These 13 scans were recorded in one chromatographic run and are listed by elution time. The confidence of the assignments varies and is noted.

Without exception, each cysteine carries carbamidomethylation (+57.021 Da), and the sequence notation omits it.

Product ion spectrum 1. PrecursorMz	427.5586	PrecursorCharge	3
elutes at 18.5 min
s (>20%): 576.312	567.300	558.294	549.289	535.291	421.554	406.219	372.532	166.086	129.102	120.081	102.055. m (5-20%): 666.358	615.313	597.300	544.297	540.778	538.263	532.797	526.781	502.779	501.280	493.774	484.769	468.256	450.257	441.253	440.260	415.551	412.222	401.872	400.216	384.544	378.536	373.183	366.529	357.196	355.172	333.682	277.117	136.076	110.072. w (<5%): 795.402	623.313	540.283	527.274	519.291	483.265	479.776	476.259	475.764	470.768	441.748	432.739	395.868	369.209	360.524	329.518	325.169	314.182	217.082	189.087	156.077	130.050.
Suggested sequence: ESRLEKRSEF
Reliability: confident
PTMs: none | From protein: ATP synthase mitochondrial F1 complex assembly factor 1 (ATPAF1, Q5TC12) | Observed mass: 1279.654 Da
Fragment ions: 102.055 = a1 | 120.081 = Imm-F | 166.086 = y1 | 189.087 = a2 | 217.082 = b2 | 277.117 = y2-H2O | 325.169 = y5-NH3^2 | 333.682 = y5^2 | 355.172 = b3-H2O | 373.183 = b3 | 384.544 = y9^3 | 421.554 = precursor-H2O^3 | 441.253 = b7-H2O^2 | 441.748 = b7-NH3^2 | 450.257 = b7^2 | 468.256 = b4-H2O | 484.769 = b8-H2O^2 | 493.774 = b8^2 | 501.280 = EKRS internal | 532.797 = y8^2 | 538.263 = y4 | 549.289 = b9-H2O^2 | 558.294 = b9^2 | 576.312 = y9^2 | 597.300 = b5-H2O | 615.313 = b5 | 666.358 = y5 | 795.402 = y6

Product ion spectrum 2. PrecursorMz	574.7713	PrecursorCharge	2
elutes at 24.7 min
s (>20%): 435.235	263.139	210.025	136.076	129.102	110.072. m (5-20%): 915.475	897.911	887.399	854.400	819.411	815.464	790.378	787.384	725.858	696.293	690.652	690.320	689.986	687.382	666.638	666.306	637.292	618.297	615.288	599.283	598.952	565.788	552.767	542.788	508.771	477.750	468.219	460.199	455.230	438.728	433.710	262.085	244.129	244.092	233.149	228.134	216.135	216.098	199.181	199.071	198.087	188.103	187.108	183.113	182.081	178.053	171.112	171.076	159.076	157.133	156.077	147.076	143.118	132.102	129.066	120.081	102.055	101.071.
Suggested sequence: QDIQNDPRY
Reliability: possible
Observed mass: 1147.528 Da
Fragment ions: 101.071 = a1 | 136.076 = Imm-Y | 182.081 = y1 | 216.098 = a2 | 244.092 = b2 | 435.235 = y3 | 599.283 = b5 | 696.293 = b6-H2O

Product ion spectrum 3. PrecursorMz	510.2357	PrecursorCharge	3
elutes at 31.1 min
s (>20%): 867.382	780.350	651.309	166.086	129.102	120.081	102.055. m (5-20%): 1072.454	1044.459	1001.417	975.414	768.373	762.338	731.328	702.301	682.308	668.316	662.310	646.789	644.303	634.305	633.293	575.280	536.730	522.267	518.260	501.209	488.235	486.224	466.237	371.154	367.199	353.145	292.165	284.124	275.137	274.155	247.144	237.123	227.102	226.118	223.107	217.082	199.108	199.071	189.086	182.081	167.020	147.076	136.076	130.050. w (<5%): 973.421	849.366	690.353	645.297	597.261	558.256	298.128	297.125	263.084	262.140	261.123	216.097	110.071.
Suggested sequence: KYPEGSSEEREAF
Reliability: confident
PTMs: none | From protein: Protein-glutamine gamma-glutamyltransferase 2 (TGM2, P21980) | Observed mass: 1527.685 Da
Fragment ions: 102.055 = Imm-E | 120.081 = Imm-F | 136.076 = Imm-Y | 166.086 = y1 | 189.086 = SE-CO internal | 199.071 = SE-H2O internal | 199.108 = PE-CO internal | 217.082 = SE internal | 227.102 = PE internal | 237.123 = y2 | 261.123 = YP internal | 274.155 = b2-H2O | 275.137 = b2-NH3 | 284.124 = PEG internal | 292.165 = b2 | 371.154 = PEGS internal | 518.260 = b4 | 522.267 = y4 | 558.256 = b5-NH3 | 575.280 = b5 | 633.293 = y5-H2O | 644.303 = b6-H2O | 646.789 = b11^2 | 651.309 = y5 | 662.310 = b6 | 682.308 = b12^2 | 731.328 = b7-H2O | 762.338 = y6-H2O | 780.350 = y6 | 849.366 = y7-H2O | 867.382 = y7

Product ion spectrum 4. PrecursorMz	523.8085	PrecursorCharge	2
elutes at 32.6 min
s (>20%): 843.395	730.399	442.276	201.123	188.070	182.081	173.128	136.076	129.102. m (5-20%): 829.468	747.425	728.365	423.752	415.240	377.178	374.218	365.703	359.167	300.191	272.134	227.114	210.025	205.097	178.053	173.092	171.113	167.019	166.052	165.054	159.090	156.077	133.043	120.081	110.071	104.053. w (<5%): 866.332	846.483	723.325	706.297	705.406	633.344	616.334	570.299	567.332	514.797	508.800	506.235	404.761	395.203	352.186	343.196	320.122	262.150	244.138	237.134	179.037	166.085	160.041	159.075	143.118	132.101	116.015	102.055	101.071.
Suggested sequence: SIVPVRRGY
Reliability: probable
PTMs: none | From protein: Small ribosomal subunit protein uS5 (RPS2, P15880) | Observed mass: 1045.602 Da
Fragment ions: 136.076 = Imm-Y | 173.128 = a2 | 182.081 = y1 | 201.123 = b2 | 300.191 = b3 | 365.703 = y6-NH3^2 | 374.218 = y6^2 | 395.203 = y3 | 404.761 = b7^2 | 415.240 = y7-NH3^2 | 423.752 = y7^2 | 633.344 = y5-NH3 | 730.399 = y6-NH3 | 747.425 = y6 | 829.468 = y7-NH3

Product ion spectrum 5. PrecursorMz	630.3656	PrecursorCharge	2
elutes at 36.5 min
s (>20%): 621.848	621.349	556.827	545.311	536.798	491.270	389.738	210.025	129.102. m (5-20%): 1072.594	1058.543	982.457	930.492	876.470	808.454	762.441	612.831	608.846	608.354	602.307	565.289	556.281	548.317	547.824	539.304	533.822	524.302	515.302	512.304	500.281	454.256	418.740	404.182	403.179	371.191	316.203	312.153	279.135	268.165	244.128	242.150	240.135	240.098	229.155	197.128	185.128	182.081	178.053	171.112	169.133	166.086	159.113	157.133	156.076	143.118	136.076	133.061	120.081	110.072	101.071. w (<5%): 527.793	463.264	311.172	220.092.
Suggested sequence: GLPVDTRRKAF
Reliability: probable
PTMs: none | From protein: 1-phosphatidylinositol 4,5-bisphosphate phosphodiesterase beta-1 (PLCB1, Q9NQ66) | Observed mass: 1258.717 Da
Fragment ions: 120.081 = Imm-F | 143.118 = a2 | 166.086 = y1 | 169.133 = PV-CO internal | 171.112 = b2 | 197.128 = PV internal | 268.165 = b3 | 312.153 = PVD internal | 389.738 = y6^2 | 512.304 = b9^2 | 536.798 = y9-NH3^2 | 545.311 = y9^2 | 547.824 = b10^2 | 621.848 = precursor-NH3^2 | 876.470 = y7-NH3 | 1072.594 = y9-NH3

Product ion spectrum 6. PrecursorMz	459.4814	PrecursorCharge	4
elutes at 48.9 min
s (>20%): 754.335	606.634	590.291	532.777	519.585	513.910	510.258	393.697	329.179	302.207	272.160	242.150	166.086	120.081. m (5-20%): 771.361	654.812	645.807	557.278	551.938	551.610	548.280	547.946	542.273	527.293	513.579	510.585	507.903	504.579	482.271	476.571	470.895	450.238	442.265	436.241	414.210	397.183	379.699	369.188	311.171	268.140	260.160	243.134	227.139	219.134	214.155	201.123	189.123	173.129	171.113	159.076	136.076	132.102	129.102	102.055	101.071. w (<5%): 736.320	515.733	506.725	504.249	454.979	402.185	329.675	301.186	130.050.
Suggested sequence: QRELEDARASRDEIF
Reliability: confident
PTMs: none | From protein: Myosin-11 (MYH11, P35749) | Observed mass: 1833.896 Da
Fragment ions: 101.071 = a1 | 102.055 = Imm-E | 120.081 = Imm-F | 159.076 = AS internal | 166.086 = y1 | 243.134 = EL internal | 268.140 = b2-NH3 | 397.183 = b3-NH3 | 414.210 = b3 | 454.979 = precursor-H2O^4 | 476.571 = b12^3 | 519.585 = b13^3 | 527.293 = b4 | 532.777 = y9^2 | 557.278 = b14^3 | 590.291 = y10^2 | 645.807 = y11-H2O^2 | 654.812 = y11^2 | 754.335 = b6-NH3 | 771.361 = b6

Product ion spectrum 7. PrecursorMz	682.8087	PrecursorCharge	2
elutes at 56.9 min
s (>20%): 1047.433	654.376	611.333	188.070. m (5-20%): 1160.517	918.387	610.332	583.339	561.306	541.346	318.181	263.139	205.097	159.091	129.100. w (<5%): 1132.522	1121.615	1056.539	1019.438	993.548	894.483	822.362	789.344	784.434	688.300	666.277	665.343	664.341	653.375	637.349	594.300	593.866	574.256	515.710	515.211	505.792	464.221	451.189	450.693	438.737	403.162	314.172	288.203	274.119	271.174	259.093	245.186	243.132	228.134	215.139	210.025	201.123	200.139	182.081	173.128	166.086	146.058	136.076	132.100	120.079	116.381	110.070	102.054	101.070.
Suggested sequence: SSRQDNTEELW
Reliability: probable
PTMs: none | From protein: Myotubularin-related protein 9 (MTMR9, Q96QG7) | Observed mass: 1363.603 Da
Fragment ions: 101.070 = Imm-Q | 102.054 = Imm-E | 159.091 = Imm-W | 205.097 = y1 | 318.181 = y2 | 450.693 = b8-H2O^2 | 451.189 = b8-NH3^2 | 515.211 = b9-H2O^2 | 515.710 = b9-NH3^2 | 574.256 = b5 | 688.300 = b6 | 789.344 = b7 | 918.387 = b8 | 1019.438 = a9 | 1047.433 = b9 | 1132.522 = a10 | 1160.517 = b10

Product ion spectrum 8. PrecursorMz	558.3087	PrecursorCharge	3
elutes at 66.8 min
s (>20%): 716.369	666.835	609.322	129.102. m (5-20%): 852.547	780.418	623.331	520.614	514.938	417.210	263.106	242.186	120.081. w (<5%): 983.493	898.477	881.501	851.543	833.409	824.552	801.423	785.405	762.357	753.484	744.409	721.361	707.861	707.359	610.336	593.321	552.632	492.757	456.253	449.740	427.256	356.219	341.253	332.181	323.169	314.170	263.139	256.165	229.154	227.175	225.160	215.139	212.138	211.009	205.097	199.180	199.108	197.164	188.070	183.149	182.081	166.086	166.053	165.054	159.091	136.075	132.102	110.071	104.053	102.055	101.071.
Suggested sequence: LKVDVSRISERQGW
Reliability: probable
PTMs: none | From protein: Ryanodine receptor 2 (RYR2, Q92736) | Observed mass: 1671.904 Da
Fragment ions: 101.071 = Imm-Q | 102.055 = Imm-E | 159.091 = Imm-W | 205.097 = y1 | 225.160 = b2-NH3 | 242.186 = b2 | 314.170 = VDV internal | 341.253 = b3 | 520.614 = y13^3 | 552.632 = precursor-NH3^3 | 609.322 = y10^2 | 666.835 = y11^2 | 707.359 = y12-H2O^2 | 707.861 = y12-NH3^2 | 716.369 = y12^2 | 762.357 = y6 | 780.418 = y13^2

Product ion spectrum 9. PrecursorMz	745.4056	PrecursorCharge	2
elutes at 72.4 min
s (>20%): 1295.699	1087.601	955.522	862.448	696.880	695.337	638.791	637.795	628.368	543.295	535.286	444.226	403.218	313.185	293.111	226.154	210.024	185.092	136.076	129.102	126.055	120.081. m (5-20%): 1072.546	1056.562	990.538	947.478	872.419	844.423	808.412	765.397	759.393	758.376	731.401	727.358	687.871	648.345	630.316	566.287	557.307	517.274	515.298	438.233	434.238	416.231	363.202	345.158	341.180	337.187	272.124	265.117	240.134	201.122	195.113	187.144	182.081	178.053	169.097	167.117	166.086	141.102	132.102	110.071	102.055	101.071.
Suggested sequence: not identified
Observed mass: 1488.797 Da

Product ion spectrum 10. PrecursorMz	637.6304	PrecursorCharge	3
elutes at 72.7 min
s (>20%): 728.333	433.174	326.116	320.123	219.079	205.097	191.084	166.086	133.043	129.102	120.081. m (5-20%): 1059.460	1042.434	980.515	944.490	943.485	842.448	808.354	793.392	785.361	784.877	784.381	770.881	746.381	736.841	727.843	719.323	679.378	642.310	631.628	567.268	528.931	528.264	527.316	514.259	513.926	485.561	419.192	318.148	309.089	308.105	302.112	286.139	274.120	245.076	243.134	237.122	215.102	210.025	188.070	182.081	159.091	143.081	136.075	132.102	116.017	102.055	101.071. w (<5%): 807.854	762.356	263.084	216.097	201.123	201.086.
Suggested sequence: QSAEKEEQEKLGDICF
Reliability: probable
PTMs: only the fixed ones | From protein: Synaptotagmin-1 (SYT1, P21579) | Observed mass: 1909.869 Da
Fragment ions: 101.071 = a1 | 102.055 = Imm-E | 120.081 = Imm-F | 133.043 = Imm-C(cam) | 166.086 = y1 | 216.097 = b2 | 286.139 = LGD internal | 308.105 = y2-H2O | 326.116 = y2 | 631.628 = precursor-H2O^3 | 642.310 = b11-NH3^2 | 727.843 = b13-H2O^2 | 728.333 = b13-NH3^2 | 736.841 = b13^2 | 784.381 = b14-H2O^2 | 784.877 = b14-NH3^2 | 793.392 = b14^2 | 1042.434 = b9-NH3 | 1059.460 = b9

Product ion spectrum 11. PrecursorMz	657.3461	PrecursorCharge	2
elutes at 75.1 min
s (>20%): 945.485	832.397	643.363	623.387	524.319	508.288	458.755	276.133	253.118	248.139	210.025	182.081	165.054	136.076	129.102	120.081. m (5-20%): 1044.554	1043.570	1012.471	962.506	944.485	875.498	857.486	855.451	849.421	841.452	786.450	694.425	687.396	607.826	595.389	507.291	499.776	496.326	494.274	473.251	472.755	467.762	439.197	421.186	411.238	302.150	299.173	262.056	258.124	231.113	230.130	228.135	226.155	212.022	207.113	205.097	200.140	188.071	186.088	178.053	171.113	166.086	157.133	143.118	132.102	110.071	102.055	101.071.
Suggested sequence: QFYPKANIVAY
Reliability: confident
PTMs: none | From protein: SUMO-activating enzyme subunit 2 (UBA2, Q9UBT2) | Observed mass: 1312.678 Da
Fragment ions: 101.071 = a1 | 120.081 = Imm-F | 136.076 = Imm-Y | 143.118 = VA-CO internal | 171.113 = VA internal | 182.081 = y1 | 186.088 = AN internal | 200.140 = KA internal | 226.155 = PK internal | 228.135 = NI internal | 248.139 = a2 | 253.118 = y2 | 258.124 = b2-H2O | 276.133 = b2 | 299.173 = ANI internal | 421.186 = b3-H2O | 439.197 = b3 | 472.755 = b8-H2O^2 | 524.319 = PKANI internal | 623.387 = PKANIV internal | 832.397 = b7-NH3 | 849.421 = b7 | 875.498 = y8 | 945.485 = b8-NH3 | 962.506 = b8 | 1043.570 = b9-H2O | 1044.554 = b9-NH3

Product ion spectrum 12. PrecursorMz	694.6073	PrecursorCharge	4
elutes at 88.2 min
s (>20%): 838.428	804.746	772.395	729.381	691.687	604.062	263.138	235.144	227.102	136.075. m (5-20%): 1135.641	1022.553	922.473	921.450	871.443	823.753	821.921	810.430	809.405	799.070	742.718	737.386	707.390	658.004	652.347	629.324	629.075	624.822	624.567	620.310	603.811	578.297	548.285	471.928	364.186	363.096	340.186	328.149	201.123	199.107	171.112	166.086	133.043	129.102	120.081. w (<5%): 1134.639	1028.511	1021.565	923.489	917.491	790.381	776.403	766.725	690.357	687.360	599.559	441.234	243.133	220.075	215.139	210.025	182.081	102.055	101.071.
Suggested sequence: YVTPEITITDNDLRATERPSARAW
Reliability: probable
PTMs: none | From protein: Apical junction component 1 homolog (AJM1, C9J069) | Observed mass: 2774.400 Da
Fragment ions: 102.055 = Imm-E | 136.075 = Imm-Y | 171.112 = TP-CO internal | 199.107 = TP internal | 201.123 = VT internal | 215.139 = IT internal | 227.102 = PE internal | 235.144 = a2 | 243.133 = EI internal | 263.138 = b2 | 328.149 = TPE internal | 340.186 = PEI internal | 364.186 = b3 | 441.234 = TPEI internal | 471.928 = y12^3 | 548.285 = y14^3 | 603.811 = y21^4 | 604.062 = y21^4 M+1 | 620.310 = y16^3 | 629.075 = y22^4 | 629.324 = y22^4 M+1 | 658.004 = y17^3 | 687.360 = y6 | 691.687 = y18^3 | 707.390 = y12^2 | 729.381 = b19^3 | 772.395 = y20^3 | 804.746 = y21^3 | 821.921 = y14^2 | 838.428 = y22^3 | 917.491 = b8 | 921.450 = y16-NH3^2 | 1028.511 = y18-NH3^2

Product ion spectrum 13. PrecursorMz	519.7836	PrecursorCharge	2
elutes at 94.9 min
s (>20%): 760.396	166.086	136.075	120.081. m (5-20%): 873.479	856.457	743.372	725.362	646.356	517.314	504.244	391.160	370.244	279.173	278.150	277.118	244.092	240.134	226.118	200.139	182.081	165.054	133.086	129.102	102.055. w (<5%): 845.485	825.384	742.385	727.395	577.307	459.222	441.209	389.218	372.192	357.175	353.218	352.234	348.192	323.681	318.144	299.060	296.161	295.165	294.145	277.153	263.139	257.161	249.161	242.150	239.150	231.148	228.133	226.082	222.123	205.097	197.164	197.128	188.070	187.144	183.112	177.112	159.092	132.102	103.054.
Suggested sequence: KQLFENLF
Reliability: probable
PTMs: none | From protein: AFG1-like ATPase (AFG1L, Q8WV93) | Observed mass: 1037.553 Da
Fragment ions: 102.055 = Imm-E | 120.081 = Imm-F | 166.086 = y1 | 200.139 = NL-CO internal | 226.082 = EN-H2O internal | 228.133 = NL internal | 239.150 = b2-H2O | 240.134 = b2-NH3 | 242.150 = QL internal | 244.092 = EN internal | 257.161 = b2 | 277.118 = FE internal | 279.173 = y2 | 323.681 = b5^2 | 352.234 = b3-H2O | 353.218 = b3-NH3 | 357.175 = ENL internal | 370.244 = b3 | 372.192 = b6-NH3^2 | 389.218 = QLF internal | 391.160 = FEN internal | 504.244 = y4-H2O | 517.314 = b4 | 646.356 = b5 | 742.385 = b6-H2O | 743.372 = b6-NH3 | 760.396 = b6 | 845.485 = a7 | 856.457 = b7-NH3 | 873.479 = b7

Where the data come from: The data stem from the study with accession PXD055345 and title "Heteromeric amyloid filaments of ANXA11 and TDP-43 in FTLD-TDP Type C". Organism(s): Homo sapiens. Sarkosyl-insoluble filaments, HFIP disassembly, urea, reduction/alkylation, chymotrypsin digestion, STAGE-tip fractionation (5-60% MeCN), nanoLC C18, Q Exactive Plus, DDA top15. The protease here was chymotrypsin. Fragmentation by HCD; spectra measured on Q Exactive Plus.